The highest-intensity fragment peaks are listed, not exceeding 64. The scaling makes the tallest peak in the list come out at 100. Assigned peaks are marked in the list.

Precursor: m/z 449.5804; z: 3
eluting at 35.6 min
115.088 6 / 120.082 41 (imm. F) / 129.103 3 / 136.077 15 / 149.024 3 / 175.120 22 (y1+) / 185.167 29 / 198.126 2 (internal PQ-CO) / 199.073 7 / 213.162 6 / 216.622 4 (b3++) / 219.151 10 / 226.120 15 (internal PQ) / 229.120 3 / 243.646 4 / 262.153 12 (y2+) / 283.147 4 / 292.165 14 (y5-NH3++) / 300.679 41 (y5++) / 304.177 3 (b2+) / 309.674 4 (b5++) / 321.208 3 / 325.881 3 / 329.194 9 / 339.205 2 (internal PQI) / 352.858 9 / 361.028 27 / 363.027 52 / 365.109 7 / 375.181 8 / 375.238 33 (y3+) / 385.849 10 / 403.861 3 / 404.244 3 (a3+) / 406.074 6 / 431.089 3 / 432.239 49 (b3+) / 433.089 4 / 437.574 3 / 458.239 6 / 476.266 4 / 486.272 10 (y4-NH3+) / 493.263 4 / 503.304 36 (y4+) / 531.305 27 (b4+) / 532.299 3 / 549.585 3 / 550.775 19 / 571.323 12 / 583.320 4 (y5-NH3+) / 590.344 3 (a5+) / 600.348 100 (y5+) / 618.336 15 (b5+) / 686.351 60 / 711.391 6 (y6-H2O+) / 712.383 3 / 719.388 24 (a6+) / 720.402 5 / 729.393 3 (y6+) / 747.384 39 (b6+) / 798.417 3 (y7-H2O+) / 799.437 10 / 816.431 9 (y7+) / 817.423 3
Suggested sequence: RFQVSQ[Deamidated]PQISR 0.99
Modified residues: deamidation on Q6 | Elemental formula: C58H95N19O18 | Mass error: +6.8 ppm | Share of listed intensity explained: 59% | Protein: Tigger transposable element-derived protein 3 (TIGD3, Q6B0B8) | Species: Homo sapiens | Precursor neutral mass: 1345.719 Da | Order taken from the database: R1-F2

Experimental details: The sample derives from Homo sapiens. Proteolysis was carried out with trypsin. Fragmentation type: HCD.